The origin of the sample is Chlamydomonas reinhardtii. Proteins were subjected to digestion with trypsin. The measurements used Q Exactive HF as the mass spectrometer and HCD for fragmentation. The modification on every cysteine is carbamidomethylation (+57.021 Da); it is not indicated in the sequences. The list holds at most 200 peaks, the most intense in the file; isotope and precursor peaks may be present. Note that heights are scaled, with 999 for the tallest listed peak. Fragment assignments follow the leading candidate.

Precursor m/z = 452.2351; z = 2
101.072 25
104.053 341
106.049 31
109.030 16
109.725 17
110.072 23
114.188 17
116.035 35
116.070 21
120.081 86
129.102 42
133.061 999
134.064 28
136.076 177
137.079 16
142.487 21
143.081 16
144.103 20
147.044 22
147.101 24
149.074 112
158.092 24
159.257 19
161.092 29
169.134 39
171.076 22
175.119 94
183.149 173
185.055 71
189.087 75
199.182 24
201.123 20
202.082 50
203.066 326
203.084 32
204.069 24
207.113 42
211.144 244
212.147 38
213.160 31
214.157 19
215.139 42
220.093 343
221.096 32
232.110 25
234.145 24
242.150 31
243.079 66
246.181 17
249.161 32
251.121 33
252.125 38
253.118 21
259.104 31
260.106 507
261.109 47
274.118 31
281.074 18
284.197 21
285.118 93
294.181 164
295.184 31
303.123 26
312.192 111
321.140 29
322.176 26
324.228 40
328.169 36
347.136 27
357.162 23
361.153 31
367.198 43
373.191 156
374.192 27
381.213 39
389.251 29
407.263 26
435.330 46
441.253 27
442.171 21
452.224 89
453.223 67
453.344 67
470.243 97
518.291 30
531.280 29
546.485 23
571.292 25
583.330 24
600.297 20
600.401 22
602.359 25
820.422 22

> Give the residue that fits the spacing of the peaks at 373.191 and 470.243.
Taking the difference yields 97.052, in agreement with proline (P), residue mass 97.053.

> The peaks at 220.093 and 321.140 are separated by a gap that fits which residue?
With a residue mass of 101.048, threonine (T) matches the gap of 101.047.

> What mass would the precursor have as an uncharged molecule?
M = (m/z − 1.00728) × 2 = 902.456 Da.

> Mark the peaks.
133.061 -> y1 +N; 220.093 -> y2 +S; 321.140 -> y3 +T; 531.280 -> y5 +PL; 260.106 -> b2 +MQ; 373.191 -> b3 +L; 470.243 -> b4 +P; 583.330 -> b5 +L; 116.035 -> y1-NH3; 202.082 -> y2-H2O; 203.066 -> y2-NH3; 243.079 -> b2-NH3; 232.110 -> a2; 161.092 -> internal TS-CO; 171.076 -> internal TS-H2O; 183.149 -> internal LP-CO; 189.087 -> internal TS; 211.144 -> internal LP; 214.157 -> internal QL-CO; 215.139 -> internal LT; 242.150 -> internal QL; 294.181 -> internal PLT-H2O; 312.192 -> internal PLT; 324.228 -> internal LPL; 101.072 -> imm Q; 104.053 -> imm M; 134.064 -> y1 iso1; 204.069 -> y2-NH3 iso1; 212.147 -> internal LP iso1; 221.096 -> y2 iso1; 261.109 -> b2 iso1; 295.184 -> internal PLT-H2O iso1; 374.192 -> b3 iso1

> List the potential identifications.
MQLPLTSN 0.99

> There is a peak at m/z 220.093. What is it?
m/z: 220.093 | Ion: y2 | Description: the last 2 residues (SN), charge 1+

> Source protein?
Uncharacterized protein (CHLRE_09g392867v5, A0A2K3DCH9), residues 2380 to 2387; it is shared, with other genes numbering 1.